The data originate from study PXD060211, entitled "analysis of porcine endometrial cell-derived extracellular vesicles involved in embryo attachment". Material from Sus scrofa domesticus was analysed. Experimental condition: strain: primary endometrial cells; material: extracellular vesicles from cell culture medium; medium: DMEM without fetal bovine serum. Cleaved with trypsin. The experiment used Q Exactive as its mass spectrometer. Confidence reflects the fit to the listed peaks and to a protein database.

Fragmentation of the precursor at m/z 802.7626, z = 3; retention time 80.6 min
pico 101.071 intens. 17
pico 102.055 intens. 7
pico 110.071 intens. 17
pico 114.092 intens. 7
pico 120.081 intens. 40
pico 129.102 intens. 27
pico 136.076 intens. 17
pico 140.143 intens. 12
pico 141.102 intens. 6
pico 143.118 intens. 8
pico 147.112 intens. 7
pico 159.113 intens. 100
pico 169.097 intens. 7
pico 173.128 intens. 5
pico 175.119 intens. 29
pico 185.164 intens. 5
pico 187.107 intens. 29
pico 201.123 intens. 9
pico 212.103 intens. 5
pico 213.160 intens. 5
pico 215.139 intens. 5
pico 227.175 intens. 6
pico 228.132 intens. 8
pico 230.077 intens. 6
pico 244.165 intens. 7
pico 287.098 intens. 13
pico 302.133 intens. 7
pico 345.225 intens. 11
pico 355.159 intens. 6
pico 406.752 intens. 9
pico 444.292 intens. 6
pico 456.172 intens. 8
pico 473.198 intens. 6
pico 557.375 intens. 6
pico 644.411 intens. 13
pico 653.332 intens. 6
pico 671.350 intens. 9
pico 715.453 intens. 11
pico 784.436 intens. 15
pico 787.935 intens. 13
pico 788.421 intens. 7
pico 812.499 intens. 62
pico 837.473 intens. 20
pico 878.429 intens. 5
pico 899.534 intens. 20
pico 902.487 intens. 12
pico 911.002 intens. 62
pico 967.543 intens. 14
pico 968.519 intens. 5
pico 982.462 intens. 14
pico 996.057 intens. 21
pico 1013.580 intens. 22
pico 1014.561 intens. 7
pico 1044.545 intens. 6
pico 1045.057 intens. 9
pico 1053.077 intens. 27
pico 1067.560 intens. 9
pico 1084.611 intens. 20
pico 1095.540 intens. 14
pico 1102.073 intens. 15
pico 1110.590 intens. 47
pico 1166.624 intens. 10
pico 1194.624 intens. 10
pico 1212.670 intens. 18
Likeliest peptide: unidentified